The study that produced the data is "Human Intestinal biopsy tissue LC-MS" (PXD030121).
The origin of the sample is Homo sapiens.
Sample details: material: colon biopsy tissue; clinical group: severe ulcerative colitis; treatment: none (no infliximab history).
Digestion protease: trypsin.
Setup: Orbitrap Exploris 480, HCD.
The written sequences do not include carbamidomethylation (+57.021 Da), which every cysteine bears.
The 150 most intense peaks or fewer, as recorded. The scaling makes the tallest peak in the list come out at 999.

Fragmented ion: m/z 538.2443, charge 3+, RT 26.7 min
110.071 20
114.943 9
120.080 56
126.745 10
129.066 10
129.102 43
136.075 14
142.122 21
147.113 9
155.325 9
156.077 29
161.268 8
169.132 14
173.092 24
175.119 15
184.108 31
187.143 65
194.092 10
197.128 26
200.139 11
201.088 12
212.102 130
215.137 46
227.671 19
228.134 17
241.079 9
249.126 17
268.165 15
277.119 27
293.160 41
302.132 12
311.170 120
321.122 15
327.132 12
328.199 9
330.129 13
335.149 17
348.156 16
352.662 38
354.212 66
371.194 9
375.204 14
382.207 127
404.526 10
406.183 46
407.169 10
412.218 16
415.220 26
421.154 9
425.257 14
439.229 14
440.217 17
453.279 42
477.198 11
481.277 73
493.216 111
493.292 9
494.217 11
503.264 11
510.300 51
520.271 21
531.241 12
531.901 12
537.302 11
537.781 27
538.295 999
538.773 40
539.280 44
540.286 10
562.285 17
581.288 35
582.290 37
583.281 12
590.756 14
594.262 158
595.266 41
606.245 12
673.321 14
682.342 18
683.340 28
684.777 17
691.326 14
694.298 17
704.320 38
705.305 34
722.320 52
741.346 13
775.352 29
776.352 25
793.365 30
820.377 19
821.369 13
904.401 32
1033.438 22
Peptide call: LTAEFEEAQTSACR
Estimated probability: 99%
Also possible: n/a
Modified residues: only the fixed ones; Molecular formula: C66H105N19O26S; Theoretical neutral mass: 1611.7199 Da; Error: -5.5 ppm; Backbone bonds with an ion: 11 of 13; From protein: Ribosome-binding protein 1 (RRBP1, Q9P2E9); Order taken from the database: L1-T2, A3-E4
Assignments: y1 175.12, y2 335.15, y3 406.18, y4 493.22, y5 594.26, y6 722.32, y7 793.37, b2 215.14, b4 415.22, b5 562.29, b6 691.33, b7 820.38, y6-H2O 704.32, y6-NH3 705.31, y6-H2O(2+) 352.66, y7-H2O 775.35, y8-H2O 904.40, y9-H2O 1033.44, y10-H2O(2+) 590.76, b2-H2O 197.13, b3-H2O 268.17, b6-H2O 673.32, a2 187.14, int. TAE 302.13, int. EEA 330.13, int. AEF 348.16, int. AEFE 477.20, immonium F 120.08, y4 iso1 494.22, y5 iso1 595.27, y7-H2O iso1 776.35